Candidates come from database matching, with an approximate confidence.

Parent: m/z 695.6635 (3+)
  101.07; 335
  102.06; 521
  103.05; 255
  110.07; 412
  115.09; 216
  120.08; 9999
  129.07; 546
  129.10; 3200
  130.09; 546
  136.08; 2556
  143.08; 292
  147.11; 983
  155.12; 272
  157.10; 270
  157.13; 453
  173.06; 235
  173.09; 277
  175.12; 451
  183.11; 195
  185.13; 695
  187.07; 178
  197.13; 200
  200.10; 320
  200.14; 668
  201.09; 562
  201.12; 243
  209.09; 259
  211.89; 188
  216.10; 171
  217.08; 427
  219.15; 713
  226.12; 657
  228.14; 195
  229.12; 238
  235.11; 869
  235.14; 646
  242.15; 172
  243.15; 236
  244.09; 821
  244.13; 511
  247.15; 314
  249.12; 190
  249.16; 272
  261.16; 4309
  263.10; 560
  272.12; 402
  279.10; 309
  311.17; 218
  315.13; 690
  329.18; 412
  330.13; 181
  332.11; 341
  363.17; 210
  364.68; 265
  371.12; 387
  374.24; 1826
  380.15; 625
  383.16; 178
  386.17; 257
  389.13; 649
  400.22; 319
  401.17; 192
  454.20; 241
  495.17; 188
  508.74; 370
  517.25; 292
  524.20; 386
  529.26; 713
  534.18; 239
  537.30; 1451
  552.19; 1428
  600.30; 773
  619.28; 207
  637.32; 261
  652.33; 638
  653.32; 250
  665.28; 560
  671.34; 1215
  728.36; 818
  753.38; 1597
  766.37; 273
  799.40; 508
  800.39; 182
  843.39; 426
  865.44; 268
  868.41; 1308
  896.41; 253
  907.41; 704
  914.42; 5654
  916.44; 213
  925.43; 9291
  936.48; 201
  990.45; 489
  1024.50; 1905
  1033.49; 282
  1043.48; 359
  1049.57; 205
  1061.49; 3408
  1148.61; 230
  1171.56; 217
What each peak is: 101.07 [internal AG-CO], 102.06 [E immonium], 115.09 [internal AA-CO], 120.08 [F immonium], 129.07 [internal AG], 129.10 [y1-H2O], 130.09 [y1-NH3], 136.08 [Y immonium], 143.08 [internal AA], 147.11 [y1], 157.10 [internal VG], 173.06 [internal GD], 173.09 [internal EA-CO], 183.11 [b2-NH3], 187.07 [internal AD], 200.10 [internal AAG], 200.14 [b2], 201.09 [internal EA], 217.08 [internal DT], 219.15 [internal FV-CO], 228.14 [internal IN], 235.11 [internal DF-CO], 243.15 [y2-H2O], 244.09 [internal GAD], 244.13 [y2-NH3], 247.15 [internal FV], 261.16 [y2], 263.10 [internal DF], 272.12 [internal AEA], 279.10 [internal DY], 311.17 [b3-H2O], 315.13 [internal AGAD], 329.18 [b3], 332.11 [internal DTD], 364.68 [b8++], 374.24 [y3], 380.15 [internal TDY], 389.13 [internal GDTD], 400.22 [b4], 401.17 [internal EAEA], 495.17 [internal DTDY], 529.26 [b5], 537.30 [y4], 600.30 [b6], 652.33 [y5], 671.34 [b7], 728.36 [b8], 753.38 [y6], 799.40 [b9], 843.39 [y16++], 868.41 [y7], 896.41 [b10-H2O], 907.41 [y8-H2O], 914.42 [b10], 925.43 [y8], 1024.50 [y9], 1043.48 [b11-H2O], 1061.49 [b11], 1171.56 [y10]
First choice: AKEAEAAGADFVGDTDYINK (99%)
Theoretical neutral mass: 2083.9698 Da; Precursor mass error: -0.6 ppm; Protein: Large ribosomal subunit protein uL1 (rplA, Q06797); Position in protein: 84-103; Precursor neutral mass: 2083.969 Da

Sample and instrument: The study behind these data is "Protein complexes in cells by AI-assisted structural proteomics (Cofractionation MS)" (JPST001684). Organism of origin: Bacillus subtilis subsp. subtilis str. 168. Experimental condition: strain: 168. Digestion enzyme: trypsin. The experiment used Q Exactive as its mass spectrometer.